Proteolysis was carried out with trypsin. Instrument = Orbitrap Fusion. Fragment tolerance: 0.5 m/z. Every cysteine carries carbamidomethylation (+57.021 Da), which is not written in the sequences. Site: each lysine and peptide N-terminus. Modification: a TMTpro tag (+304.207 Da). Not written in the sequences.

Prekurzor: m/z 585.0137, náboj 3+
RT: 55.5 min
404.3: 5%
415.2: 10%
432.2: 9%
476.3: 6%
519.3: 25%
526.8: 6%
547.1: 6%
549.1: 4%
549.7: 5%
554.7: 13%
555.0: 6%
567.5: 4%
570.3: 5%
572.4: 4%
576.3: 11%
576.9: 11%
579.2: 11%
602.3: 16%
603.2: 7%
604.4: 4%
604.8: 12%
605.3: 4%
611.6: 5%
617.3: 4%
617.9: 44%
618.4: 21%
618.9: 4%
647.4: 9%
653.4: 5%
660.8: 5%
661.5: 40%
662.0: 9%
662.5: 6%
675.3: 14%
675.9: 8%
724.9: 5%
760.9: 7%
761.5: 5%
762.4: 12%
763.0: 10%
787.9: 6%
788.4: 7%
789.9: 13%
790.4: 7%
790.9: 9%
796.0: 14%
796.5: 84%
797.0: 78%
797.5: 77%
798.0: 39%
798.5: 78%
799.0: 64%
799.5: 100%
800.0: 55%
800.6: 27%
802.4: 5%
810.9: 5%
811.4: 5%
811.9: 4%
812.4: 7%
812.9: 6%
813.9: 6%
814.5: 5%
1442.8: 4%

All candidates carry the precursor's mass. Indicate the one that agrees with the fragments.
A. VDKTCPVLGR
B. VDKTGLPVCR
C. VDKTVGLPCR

C = VDKTVGLPCR. Series b and y, matched ions: 9 for A, 11 for B and 13 for C.

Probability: 99%
Marked peaks: 432.2 = y3 +PCR, 602.3 = y5 +GL, 802.4 = y7 +TV, 617.9 = y8(2+) +K, 675.3 = y9(2+) +D, 404.3 = b1 +V, 519.3 = b2 +D, 476.3 = b3(2+) +K, 526.8 = b4(2+) +T, 576.3 = b5(2+) +V, 604.8 = b6(2+) +G, 661.5 = b7(2+) +L, 789.9 = b9(2+) +PC, 415.2 = y3-17, 567.5 = b5-18(2+), 579.2 = prec-18(3+), 603.2 = y5 M+1